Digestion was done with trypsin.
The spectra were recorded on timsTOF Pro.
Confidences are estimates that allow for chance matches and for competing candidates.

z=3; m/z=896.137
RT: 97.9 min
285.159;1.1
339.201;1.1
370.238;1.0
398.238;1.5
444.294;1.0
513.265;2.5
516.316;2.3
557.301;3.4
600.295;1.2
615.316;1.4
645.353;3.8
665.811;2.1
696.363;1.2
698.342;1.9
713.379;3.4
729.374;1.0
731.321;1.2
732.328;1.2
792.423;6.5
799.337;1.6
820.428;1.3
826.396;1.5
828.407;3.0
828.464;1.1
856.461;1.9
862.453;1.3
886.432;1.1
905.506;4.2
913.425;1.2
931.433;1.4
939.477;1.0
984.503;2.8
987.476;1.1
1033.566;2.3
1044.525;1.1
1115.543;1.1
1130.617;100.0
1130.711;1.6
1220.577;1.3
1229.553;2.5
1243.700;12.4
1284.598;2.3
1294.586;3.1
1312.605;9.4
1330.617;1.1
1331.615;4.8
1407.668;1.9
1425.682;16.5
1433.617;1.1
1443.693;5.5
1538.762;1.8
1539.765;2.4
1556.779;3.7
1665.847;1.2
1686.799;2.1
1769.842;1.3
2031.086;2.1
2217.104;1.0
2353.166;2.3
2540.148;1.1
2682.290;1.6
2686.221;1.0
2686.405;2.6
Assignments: 285.159 -> b3; 339.201 -> int(IPQ); 398.238 -> b4; 513.265 -> b5; 516.316 -> y4; 557.301 -> y9-NH3++; 600.295 -> b6; 615.316 -> int(PQLFE); 645.353 -> y5; 713.379 -> b7; 792.423 -> y6; 828.407 -> b8; 905.506 -> y7; 1033.566 -> y8; 1130.617 -> y9; 1229.553 -> b13; 1243.700 -> y10; 1312.605 -> b14-H2O; 1330.617 -> b14; 1425.682 -> b15-H2O; 1443.693 -> b15; 1538.762 -> b16-H2O; 1539.765 -> b16-H2O isotope; 1556.779 -> b16
Best candidate: GLNLDSLDGTGDATLIPQLFEQLQK
Confidence in the match: 99%
Modifications: none
Elemental formula: C118H192N30O41
Backbone bonds with an ion: 15 of 24
Source protein: Protein Z-dependent protease inhibitor-like (LOC122140143, A0A9Q9XA31)
Residues: 105-129
Observed mass: 2685.389 Da